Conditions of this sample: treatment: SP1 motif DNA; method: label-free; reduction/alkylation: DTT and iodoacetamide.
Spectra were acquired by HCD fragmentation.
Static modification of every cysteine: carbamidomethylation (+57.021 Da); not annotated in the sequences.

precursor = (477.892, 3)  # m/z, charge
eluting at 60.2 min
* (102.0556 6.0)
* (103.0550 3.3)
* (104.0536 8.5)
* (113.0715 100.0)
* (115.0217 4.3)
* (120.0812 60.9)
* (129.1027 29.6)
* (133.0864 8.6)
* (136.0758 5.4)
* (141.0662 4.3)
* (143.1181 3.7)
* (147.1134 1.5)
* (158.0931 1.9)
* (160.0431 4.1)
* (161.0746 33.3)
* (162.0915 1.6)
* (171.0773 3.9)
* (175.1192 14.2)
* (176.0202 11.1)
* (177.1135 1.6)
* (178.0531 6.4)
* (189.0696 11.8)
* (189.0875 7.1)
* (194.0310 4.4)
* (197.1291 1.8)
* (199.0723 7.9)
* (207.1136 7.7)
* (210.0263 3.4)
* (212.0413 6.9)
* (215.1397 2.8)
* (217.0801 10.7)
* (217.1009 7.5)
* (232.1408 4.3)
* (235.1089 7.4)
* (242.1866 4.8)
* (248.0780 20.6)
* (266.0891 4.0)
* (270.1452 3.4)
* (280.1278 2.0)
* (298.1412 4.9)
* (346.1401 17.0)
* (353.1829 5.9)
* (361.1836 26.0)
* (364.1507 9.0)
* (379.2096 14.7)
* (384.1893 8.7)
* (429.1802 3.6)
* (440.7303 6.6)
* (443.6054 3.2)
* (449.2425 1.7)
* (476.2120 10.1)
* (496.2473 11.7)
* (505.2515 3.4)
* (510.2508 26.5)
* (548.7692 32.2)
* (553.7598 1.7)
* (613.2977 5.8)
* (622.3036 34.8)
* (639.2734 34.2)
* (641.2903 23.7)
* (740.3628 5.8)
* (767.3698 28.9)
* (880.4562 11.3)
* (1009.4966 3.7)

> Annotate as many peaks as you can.
175.1192 -> y1+ +R | 361.1836 -> y3+ +GE | 476.2120 -> y4+ +D | 639.2734 -> y5+ +Y | 767.3698 -> y6+ +K | 384.1893 -> y6++ | 880.4562 -> y7+ +I | 440.7303 -> y7++ | 1009.4966 -> y8+ +E | 505.2515 -> y8++ | 548.7692 -> y9++ +S | 622.3036 -> y10++ +F | 189.0696 -> b2+ +GM | 158.0931 -> y1-NH3+ | 496.2473 -> y8-H2O++ | 613.2977 -> y10-H2O++ | 161.0746 -> a2+ | 189.0875 -> SE-CO internal | 199.0723 -> SE-H2O internal | 207.1136 -> FS-CO internal | 217.0801 -> SE internal | 235.1089 -> FS internal | 242.1866 -> IK internal | 346.1401 -> FSE-H2O internal | 364.1507 -> FSE internal | 102.0556 -> immonium E | 104.0536 -> immonium M | 120.0812 -> immonium F | 136.0758 -> immonium Y

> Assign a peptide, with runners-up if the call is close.
GMFSEIKYDGER - secure, 99%

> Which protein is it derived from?
DNA ligase 3 (LIG3, P49916), residues 502 to 513.

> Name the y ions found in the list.
y1, y3, y4, y5, y6, y7, y8, y9 and y10.

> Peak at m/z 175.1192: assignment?
At m/z 175.1192 the ion is y1+, which denotes the last residue (R), charge 1+.